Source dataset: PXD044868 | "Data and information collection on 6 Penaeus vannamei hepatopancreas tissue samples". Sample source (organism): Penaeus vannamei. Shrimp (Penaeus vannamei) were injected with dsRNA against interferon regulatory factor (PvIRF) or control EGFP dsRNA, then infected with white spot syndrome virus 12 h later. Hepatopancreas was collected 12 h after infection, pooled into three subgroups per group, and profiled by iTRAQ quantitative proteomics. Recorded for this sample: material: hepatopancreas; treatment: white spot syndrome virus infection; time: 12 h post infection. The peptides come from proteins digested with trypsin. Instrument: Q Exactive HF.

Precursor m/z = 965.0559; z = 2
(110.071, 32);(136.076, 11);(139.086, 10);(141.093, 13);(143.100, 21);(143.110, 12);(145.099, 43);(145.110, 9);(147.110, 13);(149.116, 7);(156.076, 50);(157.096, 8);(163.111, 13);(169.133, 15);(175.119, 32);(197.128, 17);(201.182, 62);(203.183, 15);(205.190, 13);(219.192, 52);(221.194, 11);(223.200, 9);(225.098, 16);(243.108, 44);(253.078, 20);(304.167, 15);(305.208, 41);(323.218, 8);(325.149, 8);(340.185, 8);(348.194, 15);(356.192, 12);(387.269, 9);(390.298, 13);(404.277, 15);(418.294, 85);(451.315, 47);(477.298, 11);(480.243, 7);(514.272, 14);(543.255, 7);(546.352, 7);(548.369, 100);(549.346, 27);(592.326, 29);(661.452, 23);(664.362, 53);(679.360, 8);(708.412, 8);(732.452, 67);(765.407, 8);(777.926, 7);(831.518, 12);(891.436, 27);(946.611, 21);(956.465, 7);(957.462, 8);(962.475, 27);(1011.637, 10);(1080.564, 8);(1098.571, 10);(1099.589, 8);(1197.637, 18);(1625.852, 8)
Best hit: [+304.2054]-IMN[+0.9840]TFSVVPSPK[+304.2054]
Confidence in the match: 98%
Not ruled out: n/a
Theoretical neutral mass: 1928.0902 Da
Intensity explained: 34%
Cleavages seen: 7 of 11
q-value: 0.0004
Order not fixed by the main ion series: M2-N3, F5-V7, P9-S10
Ions assigned: 305.208 [cleaved tag]; 390.298 [a1]; 418.294 [b1]; 451.315 [y1]; 548.369 [y2]; 664.362 [b3]; 732.452 [y4]; 765.407 [b4]; 831.518 [y5]; 1080.564 [b7-H2O]; 1098.571 [b7]; 1197.637 [b8]